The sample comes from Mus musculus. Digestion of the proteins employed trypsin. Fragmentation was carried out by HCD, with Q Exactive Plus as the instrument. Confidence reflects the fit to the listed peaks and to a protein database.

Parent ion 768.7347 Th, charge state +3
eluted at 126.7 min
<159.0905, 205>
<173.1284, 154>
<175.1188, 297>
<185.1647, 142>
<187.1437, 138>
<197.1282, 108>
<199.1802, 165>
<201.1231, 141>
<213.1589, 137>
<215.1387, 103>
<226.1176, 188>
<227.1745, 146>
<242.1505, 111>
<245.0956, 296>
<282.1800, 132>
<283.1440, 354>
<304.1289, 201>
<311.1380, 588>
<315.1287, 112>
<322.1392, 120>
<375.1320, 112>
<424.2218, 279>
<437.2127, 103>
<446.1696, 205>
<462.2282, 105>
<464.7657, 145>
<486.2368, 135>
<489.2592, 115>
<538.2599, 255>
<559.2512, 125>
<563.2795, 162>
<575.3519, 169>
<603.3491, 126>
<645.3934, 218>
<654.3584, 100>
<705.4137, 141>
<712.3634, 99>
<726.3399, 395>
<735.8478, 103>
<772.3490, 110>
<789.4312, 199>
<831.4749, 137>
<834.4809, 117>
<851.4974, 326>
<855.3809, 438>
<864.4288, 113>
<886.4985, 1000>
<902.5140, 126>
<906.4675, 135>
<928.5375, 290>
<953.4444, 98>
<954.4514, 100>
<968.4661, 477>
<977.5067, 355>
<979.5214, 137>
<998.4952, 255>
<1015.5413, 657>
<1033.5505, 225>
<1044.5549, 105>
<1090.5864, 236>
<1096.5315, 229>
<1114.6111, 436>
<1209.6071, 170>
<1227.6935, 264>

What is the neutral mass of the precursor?
The m/z less the proton mass (1.00728), all multiplied by 3, is 2303.182 Da.

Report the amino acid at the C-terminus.
Arginine, i.e. R.

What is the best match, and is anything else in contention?
1) IPALLNTQPM(ox)LQLEYTATDR	0.99

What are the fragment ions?
* 175.12 = y1
* 282.18 = b3
* 462.23 = y4
* 486.24 = int(QPM(ox)L)
* 563.28 = y5
* 726.34 = y6
* 851.50 = b8
* 855.38 = y7
* 968.47 = y8
* 1096.53 = y9
* 1209.61 = y10